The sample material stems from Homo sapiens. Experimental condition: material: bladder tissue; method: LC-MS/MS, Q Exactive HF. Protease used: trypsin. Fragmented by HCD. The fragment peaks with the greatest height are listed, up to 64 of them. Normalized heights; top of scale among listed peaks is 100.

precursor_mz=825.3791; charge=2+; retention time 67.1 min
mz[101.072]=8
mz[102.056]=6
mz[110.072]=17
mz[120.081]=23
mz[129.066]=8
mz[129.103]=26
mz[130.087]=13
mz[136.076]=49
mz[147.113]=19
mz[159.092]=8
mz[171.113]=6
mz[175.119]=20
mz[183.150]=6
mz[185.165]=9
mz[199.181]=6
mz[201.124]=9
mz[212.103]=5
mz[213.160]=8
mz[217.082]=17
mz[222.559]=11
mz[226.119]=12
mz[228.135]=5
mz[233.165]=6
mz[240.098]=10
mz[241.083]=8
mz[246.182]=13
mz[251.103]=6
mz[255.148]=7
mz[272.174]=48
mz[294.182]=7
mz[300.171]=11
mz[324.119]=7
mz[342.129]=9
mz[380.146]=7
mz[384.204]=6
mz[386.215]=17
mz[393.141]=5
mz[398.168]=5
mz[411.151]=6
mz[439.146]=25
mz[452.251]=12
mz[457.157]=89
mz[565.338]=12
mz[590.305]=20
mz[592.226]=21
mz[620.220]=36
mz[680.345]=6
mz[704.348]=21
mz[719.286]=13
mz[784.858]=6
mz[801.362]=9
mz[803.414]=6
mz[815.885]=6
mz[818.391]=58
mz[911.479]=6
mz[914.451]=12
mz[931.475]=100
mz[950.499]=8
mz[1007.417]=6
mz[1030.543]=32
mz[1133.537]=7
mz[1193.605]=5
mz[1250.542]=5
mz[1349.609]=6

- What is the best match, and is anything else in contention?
  [Gln->pyro-Glu]-QETDYVLNNGFNPR
Assignment confidence: 0.99

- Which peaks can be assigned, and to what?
  * 101.07 = Imm-Q
* 102.06 = Imm-E
* 120.08 = Imm-F
* 136.08 = Imm-Y
* 175.12 = y1
* 185.17 = int VL-CO
* 212.10 = int NP
* 213.16 = int VL
* 217.08 = int TD
* 228.14 = int LN
* 241.08 = b2
* 255.15 = y2-NH3
* 272.17 = y2
* 324.12 = b3-H2O
* 342.13 = b3
* 380.15 = int TDY
* 386.22 = y3
* 439.15 = b4-H2O
* 457.16 = b4
* 590.31 = y5
* 592.23 = a5
* 620.22 = b5
* 704.35 = y6
* 719.29 = b6
* 801.36 = y7-NH3
* 818.39 = y7
* 914.45 = y8-NH3
* 931.48 = y8
* 1030.54 = y9
* 1193.61 = y10

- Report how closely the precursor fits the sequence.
  Theory gives m/z 825.3814; the error is then -2.7 ppm.